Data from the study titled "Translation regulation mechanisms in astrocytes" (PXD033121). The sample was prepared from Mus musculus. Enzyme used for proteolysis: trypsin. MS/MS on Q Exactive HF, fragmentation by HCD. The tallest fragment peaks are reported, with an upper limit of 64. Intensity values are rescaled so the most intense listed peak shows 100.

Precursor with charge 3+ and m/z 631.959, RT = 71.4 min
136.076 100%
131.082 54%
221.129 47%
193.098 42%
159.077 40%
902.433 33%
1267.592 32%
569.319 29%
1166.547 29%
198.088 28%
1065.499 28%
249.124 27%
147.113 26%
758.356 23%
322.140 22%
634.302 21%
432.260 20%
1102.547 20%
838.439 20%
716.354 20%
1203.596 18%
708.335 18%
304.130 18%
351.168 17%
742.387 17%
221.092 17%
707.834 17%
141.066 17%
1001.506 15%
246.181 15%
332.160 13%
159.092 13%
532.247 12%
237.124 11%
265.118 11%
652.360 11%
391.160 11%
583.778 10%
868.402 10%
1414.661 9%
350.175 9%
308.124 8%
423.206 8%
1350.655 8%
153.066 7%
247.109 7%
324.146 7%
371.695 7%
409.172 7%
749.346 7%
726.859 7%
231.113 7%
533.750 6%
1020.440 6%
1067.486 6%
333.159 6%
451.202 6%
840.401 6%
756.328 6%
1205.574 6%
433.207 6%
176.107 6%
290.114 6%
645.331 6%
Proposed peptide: ASGYTFTTYWM(ox)HWVK (secure, 99%)
Modifications: oxidation on M11
Chemical formula: C91H120N20O23S
Calculated mass: 1892.8556 Da
Share of listed intensity explained: 83%
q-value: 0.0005
Species: Mus musculus
Precursor neutral mass: 1892.855 Da
Order not fixed by the main ion series: A1-S2, G3-Y4
Explained peaks:
147.113,y_1
246.181,y_2
432.260,y_3
569.319,y_4
716.354,y_5
902.433,y_6
1065.499,y_7
1166.547,y_8
583.778,y_8 2+
1267.592,y_9
634.302,y_9 2+
1414.661,y_10
707.834,y_10 2+
758.356,y_11 2+
868.402,y_13 2+
159.077,b_2
652.360,y_5-CH4SO
838.439,y_6-CH4SO
1102.547,y_8-CH4SO
1203.596,y_9-CH4SO
1350.655,y_10-CH4SO
749.346,y_11-H2O 2+
141.066,b_2-H2O
198.088,b_3-H2O
131.082,a_2
193.098,int. GY-CO
221.092,int. GY
221.129,int. TF-CO
231.113,int. TF-H2O
237.124,int. YT-CO
247.109,int. YT-H2O
249.124,int. TF
265.118,int. YT
290.114,int. SGY-H2O
304.130,int. GYT-H2O
308.124,int. SGY
322.140,int. GYT
324.146,int. HW
409.172,int. SGYT
136.076,imm. Y
159.092,imm. W
708.335,y_10 2+ iso1